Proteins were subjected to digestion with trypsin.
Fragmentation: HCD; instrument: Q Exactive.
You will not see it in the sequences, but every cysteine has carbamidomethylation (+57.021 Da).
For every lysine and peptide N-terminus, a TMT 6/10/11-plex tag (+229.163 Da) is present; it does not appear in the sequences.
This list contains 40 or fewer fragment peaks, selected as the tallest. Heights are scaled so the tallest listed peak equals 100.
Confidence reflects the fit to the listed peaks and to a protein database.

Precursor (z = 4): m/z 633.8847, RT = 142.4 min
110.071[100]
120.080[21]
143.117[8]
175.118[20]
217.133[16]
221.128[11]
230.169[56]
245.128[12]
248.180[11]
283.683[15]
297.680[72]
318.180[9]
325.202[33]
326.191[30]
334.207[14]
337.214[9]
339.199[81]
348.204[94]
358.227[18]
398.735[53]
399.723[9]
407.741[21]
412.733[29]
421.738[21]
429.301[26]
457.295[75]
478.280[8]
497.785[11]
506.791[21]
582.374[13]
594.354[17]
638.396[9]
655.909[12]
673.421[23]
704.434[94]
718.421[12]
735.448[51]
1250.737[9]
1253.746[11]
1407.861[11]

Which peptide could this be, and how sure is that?
AGVHTFLGIPFAKPPVGPLR
Reliability: very high, 99%

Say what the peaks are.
{"immonium H": 110.071, "immonium F": 120.080, "y1": 175.118, "internal-PF-28": 217.133, "tag ion": 230.169, "internal-PF": 245.128, "b4(2+)": 297.680, "internal-FLG": 318.180, "b5-18(2+)": 339.199, "b5(2+)": 348.204, "b2": 358.227, "b6-18(2+)": 412.733, "b6(2+)": 421.738, "a3": 429.301, "b3": 457.295, "b7(2+)": 478.280, "b8-18(2+)": 497.785, "b8(2+)": 506.791, "y9(2+)": 582.374, "b4": 594.354, "y6": 638.396, "y10(2+)": 655.909, "internal-PFAK": 673.421, "y11(2+)": 704.434, "y7-17": 718.421, "y7": 735.448, "y11": 1407.861}

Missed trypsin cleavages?
The peptide contains none.

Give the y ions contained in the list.
y1, y6, y7, y9, y10 and y11.